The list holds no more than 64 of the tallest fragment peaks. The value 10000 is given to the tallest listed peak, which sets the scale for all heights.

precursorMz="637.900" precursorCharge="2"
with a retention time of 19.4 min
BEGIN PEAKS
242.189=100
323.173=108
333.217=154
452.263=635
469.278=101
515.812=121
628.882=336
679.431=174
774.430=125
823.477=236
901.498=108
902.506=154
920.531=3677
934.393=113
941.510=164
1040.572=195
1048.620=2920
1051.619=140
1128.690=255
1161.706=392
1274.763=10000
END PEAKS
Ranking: {"IIKPGSVKPHAK": "99%"}
Formula: C59H103N17O14
Calculated mass: 1273.7870 Da
Intensity explained: 43%
Backbone bonds with an ion: 7 of 11
From protein: Elongation factor Tu (tuf, A5FIJ9)
Protein positions: 294-305
Neutral mass: 1273.785 Da
Cleavage: one end was not made by the enzyme
What each peak is:
y4 452.263
int. PGSVK 469.278
y10-18(2+) 515.812
y6 679.431
y8 823.477
y9-18 902.506
y9 920.531
y10 1048.620
b11 1128.690
y11 1161.706

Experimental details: The biological source of the sample is Flavobacterium johnsoniae. Proteins were proteolysed with trypsin. What were the spectra measured on? timsTOF Pro.